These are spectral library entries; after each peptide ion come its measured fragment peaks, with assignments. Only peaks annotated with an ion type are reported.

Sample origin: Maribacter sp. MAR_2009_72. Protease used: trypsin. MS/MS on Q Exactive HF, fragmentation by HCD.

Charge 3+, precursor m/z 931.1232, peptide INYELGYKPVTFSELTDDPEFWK
[193.097,9](internal-GY-CO) [200.139,9](a2) [215.139,8](internal-LT) [217.080,9](internal-SE) [221.092,14](internal-GY) [227.103,9](internal-PE) [228.134,55](b2) [278.115,10](internal-NY) [333.193,26](y2) [374.171,10](b3-NH3)
[391.198,17](b3) [407.154,12](internal-NYE) [480.262,17](y3) [503.216,9](b4-NH3) [520.240,19](b4) [560.247,8](internal-PEFW) [706.355,100](y5) [821.376,22](y6) [853.405,8](b7) [936.409,28](y7)
[1037.456,63](y8) [1136.572,9](y19²⁺) [1150.542,31](y9) [1279.593,14](y10) [1366.619,17](y11) [1810.869,18](y15)
Match probability: 0.99

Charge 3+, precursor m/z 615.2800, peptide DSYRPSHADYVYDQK
[129.102,55](y1-H2O) [130.086,18](y1-NH3) [136.075,31](immonium Y) [147.113,25](y1) [257.160,26](y2-H2O) [258.144,59](y2-NH3) [275.172,31](y2) [390.197,10](y3) [422.190,30](b7²⁺) [457.710,14](b8²⁺)
[515.222,100](b9²⁺) [522.228,12](b4) [553.258,19](y4) [596.752,59](b10²⁺) [609.605,10](precursor-NH3³⁺) [646.286,24](b11²⁺) [706.318,22](b6) [727.823,9](b12²⁺) [785.327,26](b13²⁺) [815.391,15](y6)
[843.373,15](b7) [930.418,16](y7) [1001.455,12](y8)
Match probability: 0.99

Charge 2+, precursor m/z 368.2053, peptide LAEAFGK
[84.044,2](immonium E-H2O) [84.081,10](immonium K-NH3) [86.097,100](immonium L/I) [102.055,2](immonium E) [120.081,5](immonium F) [129.102,10](y1-H2O) [130.086,3](y1-NH3) [147.112,6](y1) [157.133,28](a2) [173.092,2](internal-AE-CO)
[185.128,14](b2) [186.123,3](y2-H2O) [201.086,5](internal-AE) [204.134,19](y2) [272.124,6](internal-AEA) [351.203,15](y3) [422.238,9](y4) [533.266,2](y5-H2O) [551.280,10](y5) [622.317,10](y6)
Match probability: 0.99

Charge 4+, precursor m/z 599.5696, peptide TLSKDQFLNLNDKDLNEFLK
[187.144,100](a2) [200.139,10](internal-LN-CO) [215.139,18](b2) [216.134,12](internal-SK) [228.135,11](internal-LN) [244.093,9](internal-DQ) [260.197,13](y2) [391.160,9](internal-DQF) [407.267,8](y3) [618.314,10](y10²⁺)
[650.352,7](y5) [673.353,7](b6) [674.861,8](y11²⁺) [727.712,14](y18³⁺) [731.880,18](y12²⁺) [750.377,6](b19³⁺) [763.441,9](y6) [788.421,12](y13²⁺) [820.418,10](b7) [861.955,7](y14²⁺)
[878.462,20](y7) [983.496,18](y16²⁺) [1006.555,8](y8) [1121.587,7](y9) [1235.630,10](y10)
Match probability: 0.99

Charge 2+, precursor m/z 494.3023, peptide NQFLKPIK
[70.065,100](immonium P) [84.081,40](immonium K-NH3) [86.097,51](immonium L/I) [87.055,19](a1) [120.081,15](immonium F) [129.102,62](y1-H2O) [130.086,25](y1-NH3) [147.112,46](y1) [226.082,16](b2-NH3) [243.109,29](b2)
[260.197,16](y2) [357.250,38](y3) [390.176,11](b3) [485.343,8](y4) [598.427,10](y5) [745.492,25](y6)
Match probability: 0.99

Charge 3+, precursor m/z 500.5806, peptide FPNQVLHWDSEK
[110.071,20](immonium H) [120.081,100](immonium F) [129.102,27](y1-H2O) [130.086,14](y1-NH3) [147.113,17](y1) [159.091,8](immonium W) [212.103,12](internal-PN) [217.133,7](a2) [243.109,10](internal-NQ) [245.128,4](b2)
[258.145,4](y2-H2O) [340.161,13](internal-PNQ) [342.179,5](internal-NQV) [363.186,13](y3) [401.177,6](y6²⁺) [439.230,8](internal-PNQV) [451.557,18](y11³⁺) [478.212,7](y4) [562.280,4](y9-H2O²⁺) [562.774,8](y9-NH3²⁺)
[628.305,14](y10²⁺) [664.290,18](y5) [676.831,10](y11²⁺) [801.350,17](y6) [914.428,12](y7) [1013.510,8](y8)
Match probability: 0.99